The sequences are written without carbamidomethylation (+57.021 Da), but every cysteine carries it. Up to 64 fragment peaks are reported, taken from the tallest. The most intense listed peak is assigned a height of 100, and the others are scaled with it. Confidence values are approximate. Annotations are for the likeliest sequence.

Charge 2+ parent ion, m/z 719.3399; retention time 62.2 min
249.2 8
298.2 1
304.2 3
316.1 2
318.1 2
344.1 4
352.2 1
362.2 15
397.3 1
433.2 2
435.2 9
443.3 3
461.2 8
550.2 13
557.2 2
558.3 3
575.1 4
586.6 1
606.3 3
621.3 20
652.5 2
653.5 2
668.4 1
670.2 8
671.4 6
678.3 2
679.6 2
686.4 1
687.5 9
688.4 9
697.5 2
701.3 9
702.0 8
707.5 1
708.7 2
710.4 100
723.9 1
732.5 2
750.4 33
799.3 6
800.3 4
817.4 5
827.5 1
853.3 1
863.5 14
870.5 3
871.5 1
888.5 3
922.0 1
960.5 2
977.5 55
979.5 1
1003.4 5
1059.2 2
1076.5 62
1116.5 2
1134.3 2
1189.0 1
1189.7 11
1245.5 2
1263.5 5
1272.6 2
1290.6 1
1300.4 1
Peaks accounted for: 304.2 -> y2 | 435.2 -> y3 | 550.2 -> y4 | 621.3 -> y5 | 750.4 -> y6 | 863.5 -> y7 | 977.5 -> y8 | 1076.5 -> y9 | 1189.7 -> y10 | 249.2 -> b2 | 362.2 -> b3 | 461.2 -> b4 | 817.4 -> b7 | 888.5 -> b8 | 1003.4 -> b9 | 1263.5 -> b11 | 960.5 -> y8-17 | 344.1 -> b3-18 | 443.3 -> b4-18 | 558.3 -> b5-17 | 799.3 -> b7-18 | 870.5 -> b8-18 | 433.2 -> a4 | 710.4 -> parent-18^2
Candidates, best first:
1) M[+15.9949]TIVNLEADMER (prob. 0.99)
Mass error: +0.9 ppm; Matched intensity: 78%; Bond coverage: 10 of 11; Neutral mass: 1436.665 Da

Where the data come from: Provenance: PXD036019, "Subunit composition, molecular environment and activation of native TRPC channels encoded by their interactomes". Species in the dataset: Mus musculus and Rattus norvegicus. Sample details: material: brain plasma membrane-enriched fraction; extract: solubilised in ComplexioLyte CL-91. Digestion protease: trypsin. Fragment m/z values are accurate only to about 0.5.